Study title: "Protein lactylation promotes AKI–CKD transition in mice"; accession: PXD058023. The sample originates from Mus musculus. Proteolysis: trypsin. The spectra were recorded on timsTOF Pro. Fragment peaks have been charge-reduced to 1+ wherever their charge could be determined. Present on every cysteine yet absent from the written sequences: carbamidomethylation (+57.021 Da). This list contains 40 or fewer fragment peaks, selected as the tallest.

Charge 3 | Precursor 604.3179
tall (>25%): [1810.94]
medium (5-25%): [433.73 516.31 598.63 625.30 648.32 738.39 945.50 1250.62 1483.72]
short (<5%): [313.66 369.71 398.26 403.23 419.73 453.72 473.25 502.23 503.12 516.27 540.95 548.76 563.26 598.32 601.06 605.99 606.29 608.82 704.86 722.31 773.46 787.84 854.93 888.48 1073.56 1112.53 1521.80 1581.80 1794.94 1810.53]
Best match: RPDQQLQGDGK(lac)LIDR - strong, 90%
PTMs: lactylation on K11 | Chemical formula: C75H127N25O27 | Intensity explained: 71% | Bonds covered: 8 of 14 | Source protein: SERPINE1 mRNA-binding protein 1 (Serbp1, Q9CY58) | Location: 112-126 | Organism: Mus musculus | Residues whose order the peaks leave open: R1-Q5, G10-K11, D14-R15
Ion assignments: y3 (403.23), b7(2+) (433.73), b8-NH3(2+) (453.72), y8(2+) (473.25), y4 (516.31), b5 (625.30), b11(2+) (648.32), b12(2+) (704.86), b6 (738.39), y6 (773.46), y7 (888.48), y8 (945.50), y9 (1073.56), b13 (1521.80), parent (1810.94)